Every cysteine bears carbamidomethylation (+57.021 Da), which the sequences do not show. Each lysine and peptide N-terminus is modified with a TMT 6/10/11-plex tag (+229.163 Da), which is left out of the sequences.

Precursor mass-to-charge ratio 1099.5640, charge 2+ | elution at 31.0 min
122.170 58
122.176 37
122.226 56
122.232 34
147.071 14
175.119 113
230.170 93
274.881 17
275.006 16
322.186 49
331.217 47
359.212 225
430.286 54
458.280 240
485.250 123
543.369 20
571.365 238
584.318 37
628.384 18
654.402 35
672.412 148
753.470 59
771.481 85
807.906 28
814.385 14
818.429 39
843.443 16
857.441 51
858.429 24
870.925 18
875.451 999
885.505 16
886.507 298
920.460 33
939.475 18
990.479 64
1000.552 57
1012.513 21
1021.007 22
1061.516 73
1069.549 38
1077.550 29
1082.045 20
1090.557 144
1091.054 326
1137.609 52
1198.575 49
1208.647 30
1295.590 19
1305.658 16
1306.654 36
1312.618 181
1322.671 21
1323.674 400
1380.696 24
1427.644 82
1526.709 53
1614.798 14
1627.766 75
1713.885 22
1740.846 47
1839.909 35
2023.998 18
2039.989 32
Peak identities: {"y1 +R": 175.12, "y2 +F": 322.19, "y3 +Y": 485.25, "y4 +V": 584.32, "y6 +PH": 818.43, "y7 +G": 875.45, "y8 +D": 990.48, "y9 +A": 1061.52, "y10 +H": 1198.58, "y11 +N": 1312.62, "y12 +D": 1427.64, "y13 +V": 1526.71, "y14 +T": 1627.77, "y14++": 814.39, "y15 +L": 1740.85, "y15++": 870.93, "y16 +V": 1839.91, "y16++": 920.46, "b1 +E": 359.21, "b2 +V": 458.28, "b3 +L": 571.37, "b4 +T": 672.41, "b5 +V": 771.48, "b6 +D": 886.51, "b7 +N": 1000.55, "b8 +H": 1137.61, "b9 +A": 1208.65, "b10 +D": 1323.67, "b11 +G": 1380.70, "b13 +PH": 1614.80, "b13++": 807.91, "b14 +V": 1713.89, "b14++": 857.44, "b16 +YF": 2024.00, "b16++": 1012.51, "y7-NH3": 858.43, "y11-NH3": 1295.59, "b4-H2O": 654.40, "b5-H2O": 753.47, "b10-H2O": 1305.66, "b10-NH3": 1306.65, "a1": 331.22, "a2": 430.29, "a3": 543.37, "precursor-H2O++": 1090.56, "precursor-NH3++": 1091.05, "tag ion": 230.17}
First choice: EVLTVDNHADGPHVYFR, probability 99%
Precursor error: +0.7 ppm
Bonds covered: 15 of 16
Source protein: Pre-heme d1 synthase (ahbC, A0A6P1ZKS9)
Position in protein: 255-271
Order not fixed by the main ion series: P12-H13

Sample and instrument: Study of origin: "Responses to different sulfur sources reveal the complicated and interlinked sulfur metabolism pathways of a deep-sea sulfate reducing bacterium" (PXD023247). Biological source: Oceanidesulfovibrio marinus. Proteins were subjected to digestion with trypsin. MS2 spectra: HCD, acquired on Q Exactive Plus.